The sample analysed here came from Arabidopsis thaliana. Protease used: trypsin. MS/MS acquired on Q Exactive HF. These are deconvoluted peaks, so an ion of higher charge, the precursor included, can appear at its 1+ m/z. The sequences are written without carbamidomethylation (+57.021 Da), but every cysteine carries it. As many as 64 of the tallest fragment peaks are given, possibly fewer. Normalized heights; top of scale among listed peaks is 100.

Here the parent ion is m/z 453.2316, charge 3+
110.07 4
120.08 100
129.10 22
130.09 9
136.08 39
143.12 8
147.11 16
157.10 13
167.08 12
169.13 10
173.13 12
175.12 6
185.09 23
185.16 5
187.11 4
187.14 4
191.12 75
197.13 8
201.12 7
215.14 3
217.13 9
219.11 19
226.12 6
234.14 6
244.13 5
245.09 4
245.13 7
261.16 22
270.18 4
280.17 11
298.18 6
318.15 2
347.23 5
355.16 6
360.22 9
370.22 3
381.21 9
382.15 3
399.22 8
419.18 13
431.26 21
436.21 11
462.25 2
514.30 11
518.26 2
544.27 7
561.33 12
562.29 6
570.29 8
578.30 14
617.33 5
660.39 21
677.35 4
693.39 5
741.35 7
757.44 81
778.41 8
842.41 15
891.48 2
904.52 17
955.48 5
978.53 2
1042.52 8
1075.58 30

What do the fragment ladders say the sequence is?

The precursor has m/z 453.2316 and charge 3+, which gives a neutral mass of 1356.673 Da.

y ladder from the C-terminus, baseline water + proton = 19.018:
y1 147.11: +128.09 = K
y2 261.16: +114.05 = N
y3 360.22: +99.06 = V
y4 431.26: +71.04 = A
y5 578.30: +147.04 = M(+15.99)
y6 741.35: +163.05 = Y
y7 842.41: +101.06 = T
y8 955.48: +113.07 = L/I
y9 1042.52: +87.04 = S
Last y -> MH+ (whole peptide): 315.16 = a gap that this step does not resolve

Take a proton (1.007) as the start and read the b series from the N-terminus:
b2 219.11: +218.10 = possibly A + F (order not shown)
b? 617.33: +398.22 = a gap that this step does not resolve

b 219.11 plus y 1042.52 differs from the neutral mass plus two protons by 97.06 = P

So far the sequence reads <gap 218.10>PSLTYM[+15.9949]AVNK, with masses in place of the unread parts. I and L are not distinguished.

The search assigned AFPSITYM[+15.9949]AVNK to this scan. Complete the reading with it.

AF weighs 218.106, for the gap of 218.10.
Total: 1356.675 Da calculated, 1356.673 Da from the precursor.

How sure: 99%
Assignments:
120.08	F immonium
129.10	y1-H2O
130.09	y1-NH3
136.08	Y immonium
147.11	y1
157.10	internal-PS-CO
167.08	internal-PS-H2O
173.13	internal-SI-CO
185.09	internal-PS
187.14	internal-IT-CO
191.12	a2
197.13	internal-IT-H2O
201.12	internal-SI
215.14	internal-IT
217.13	internal-FP-CO
219.11	b2
244.13	y2-NH3
245.13	internal-FP
261.16	y2
280.17	internal-PSI-H2O
298.18	internal-PSI
318.15	internal-M[+15.9949]AV
360.22	y3
382.15	internal-YM[+15.9949]A
399.22	internal-PSIT
431.26	y4
514.30	y5-CH4SO
562.29	internal-PSITY
570.29	y10(2+)
578.30	y5
617.33	b6
741.35	y6
778.41	y7-CH4SO
842.41	y7
955.48	y8
978.53	y9-CH4SO
1042.52	y9
1075.58	y10-CH4SO